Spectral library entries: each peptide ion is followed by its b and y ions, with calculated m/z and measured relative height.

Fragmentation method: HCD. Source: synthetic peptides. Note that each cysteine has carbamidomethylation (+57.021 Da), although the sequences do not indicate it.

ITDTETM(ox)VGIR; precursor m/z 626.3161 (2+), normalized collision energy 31
175.1190, Intensität 34 <y1>
215.1390, Intensität 52 <b2>
288.2030, Intensität 5 <y2>
330.1660, Intensität 13 <b3>
345.2245, Intensität 31 <y3>
431.2137, Intensität 6 <b4>
444.2929, Intensität 23 <y4>
461.7368, Intensität 5 <y8++>
591.3283, Intensität 16 <y5>
692.3760, Intensität 64 <y6>
821.4186, Intensität 38 <y7>
922.4662, Intensität 58 <y8>
1037.4932, Intensität 100 <y9>
1138.5409, Intensität 51 <y10>

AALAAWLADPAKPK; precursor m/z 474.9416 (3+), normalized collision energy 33
143.0815, Intensität 33 <b2>
147.1128, Intensität 5 <y1>
244.1656, Intensität 37 <y2>
256.1656, Intensität 42 <b3>
270.6788, Intensität 22 <y5++>
327.2027, Intensität 15 <b4>
328.1923, Intensität 5 <y6++>
372.2605, Intensität 9 <y3>
398.2398, Intensität 9 <b5>
420.2529, Intensität 5 <y8++>
443.2976, Intensität 6 <y4>
513.2925, Intensität 20 <y9++>
540.3504, Intensität 100 <y5>
548.8111, Intensität 11 <y10++>
584.3191, Intensität 19 <b6>
640.8717, Intensität 5 <y12++>
655.3774, Intensität 25 <y6>
676.3903, Intensität 2 <y13++>
697.4032, Intensität 3 <b7>
726.4145, Intensität 55 <y7>
839.4985, Intensität 40 <y8>
1025.5779, Intensität 10 <y9>
1096.6150, Intensität 5 <y10>
1167.6521, Intensität 2 <y11>

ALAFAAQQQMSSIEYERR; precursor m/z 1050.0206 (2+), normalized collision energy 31
175.1190, Intensität 100 <y1>
256.1656, Intensität 100 <b3>
331.2201, Intensität 100 <y2>
623.3260, Intensität 50 <y4>

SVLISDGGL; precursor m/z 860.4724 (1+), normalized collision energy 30
132.1019, Intensität 4 <y1>
187.1077, Intensität 39 <b2>
189.1234, Intensität 2 <y2>
246.1448, Intensität 9 <y3>
300.1918, Intensität 100 <b3>
361.1718, Intensität 4 <y4>
413.2758, Intensität 9 <b4>
448.2038, Intensität 14 <y5>
500.3079, Intensität 3 <b5>
561.2878, Intensität 12 <y6>

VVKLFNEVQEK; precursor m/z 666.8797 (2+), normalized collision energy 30
147.1128, Intensität 17 <y1>
199.1441, Intensität 5 <b2>
276.1554, Intensität 16 <y2>
327.2391, Intensität 32 <b3>
404.2140, Intensität 25 <y3>
415.7422, Intensität 2 <b7++>
440.3231, Intensität 22 <b4>
503.2824, Intensität 25 <y4>
587.3915, Intensität 11 <b5>
632.3250, Intensität 16 <y5>
701.4344, Intensität 2 <b6>
746.3679, Intensität 46 <y6>
830.4771, Intensität 14 <b7>
893.4363, Intensität 97 <y7>
929.5455, Intensität 16 <b8>
1006.5204, Intensität 100 <y8>
1057.6040, Intensität 10 <b9>
1186.6466, Intensität 9 <b10>

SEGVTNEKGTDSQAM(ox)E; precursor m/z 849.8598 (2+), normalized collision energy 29
148.0604, Intensität 3 <y1>
217.0819, Intensität 3 <b2>
274.1034, Intensität 7 <b3>
295.0958, Intensität 100 <y2>
366.1329, Intensität 50 <y3>
373.1718, Intensität 4 <b4>
474.2195, Intensität 13 <b5>
494.1915, Intensität 3 <y4>
581.2236, Intensität 8 <y5>
588.2624, Intensität 4 <b6>
603.2676, Intensität 4 <b12++>
667.2969, Intensität 7 <b13++>
702.8155, Intensität 21 <b14++>
717.3050, Intensität 10 <b7>
776.3332, Intensität 4 <b15++>
854.3196, Intensität 5 <y8>
902.4214, Intensität 5 <b9>
982.4146, Intensität 10 <y9>
1003.4691, Intensität 8 <b10>
1111.4572, Intensität 8 <y10>
1118.4960, Intensität 19 <b11>
1205.5281, Intensität 5 <b12>
1225.5001, Intensität 36 <y11>
1333.5867, Intensität 17 <b13>
1404.6238, Intensität 18 <b14>

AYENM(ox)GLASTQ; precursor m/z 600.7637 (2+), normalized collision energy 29
147.0764, Intensität 100 <y1>
235.1077, Intensität 16 <b2>
248.1241, Intensität 43 <y2>
335.1561, Intensität 11 <y3>
364.1503, Intensität 4 <b3>
406.1932, Intensität 8 <y4>
478.1932, Intensität 2 <b4>
576.2988, Intensität 2 <y6>
625.2286, Intensität 5 <b5>
682.2501, Intensität 4 <b6>
723.3342, Intensität 1 <y7>
795.3342, Intensität 9 <b7>
837.3771, Intensität 2 <y8>
866.3713, Intensität 5 <b8>
953.4033, Intensität 1 <b9>

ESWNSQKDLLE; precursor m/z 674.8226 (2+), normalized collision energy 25
148.0604, Intensität 60 <y1>
217.0819, Intensität 5 <b2>
261.1445, Intensität 64 <y2>
374.2286, Intensität 3 <y3>
403.1612, Intensität 4 <b3>
488.2120, Intensität 19 <b8++>
544.7540, Intensität 23 <b9++>
566.7853, Intensität 11 <y9++>
601.2960, Intensität 17 <b10++>
604.2361, Intensität 5 <b5>
617.3505, Intensität 11 <y5>
732.2947, Intensität 5 <b6>
745.4091, Intensität 11 <y6>
832.4411, Intensität 28 <y7>
946.4840, Intensität 26 <y8>
975.4166, Intensität 27 <b8>
1088.5007, Intensität 100 <b9>
1132.5634, Intensität 7 <y9>
1201.5848, Intensität 23 <b10>

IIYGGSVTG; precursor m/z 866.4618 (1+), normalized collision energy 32
177.0870, Intensität 28 <y2>
227.1754, Intensität 100 <b2>
276.1554, Intensität 7 <y3>
390.2387, Intensität 19 <b3>
447.2602, Intensität 14 <b4>
477.2303, Intensität 10 <y6>
504.2816, Intensität 19 <b5>
591.3137, Intensität 26 <b6>
640.2937, Intensität 37 <y7>
690.3821, Intensität 9 <b7>
791.4298, Intensität 7 <b8>

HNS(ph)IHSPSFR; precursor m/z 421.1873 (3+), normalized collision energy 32
175.1190, Intensität 16 <y1>
252.1091, Intensität 18 <b2>
253.6397, Intensität 20 <y4++>
297.1557, Intensität 7 <y5++>
322.1874, Intensität 6 <y2>
335.1289, Intensität 19 <b5++>
365.6852, Intensität 8 <y6++>
378.6449, Intensität 4 <b6++>
409.2194, Intensität 19 <y3>
419.1075, Intensität 4 <b3>
506.2722, Intensität 100 <y4>
593.3042, Intensität 61 <y5>
730.3631, Intensität 12 <y6>

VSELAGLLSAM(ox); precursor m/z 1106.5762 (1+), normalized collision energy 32
166.0532, Intensität 100 <y1>
187.1077, Intensität 15 <b2>
237.0903, Intensität 91 <y2>
316.1503, Intensität 43 <b3>
324.1224, Intensität 96 <y3>
429.2344, Intensität 36 <b4>
437.2065, Intensität 69 <y4>
500.2715, Intensität 28 <b5>
550.2905, Intensität 15 <y5>
557.2930, Intensität 88 <b6>
607.3120, Intensität 19 <y6>
670.3770, Intensität 69 <b7>
678.3491, Intensität 7 <y7>
783.4611, Intensität 10 <b8>
791.4332, Intensität 1 <y8>
870.4931, Intensität 3 <b9>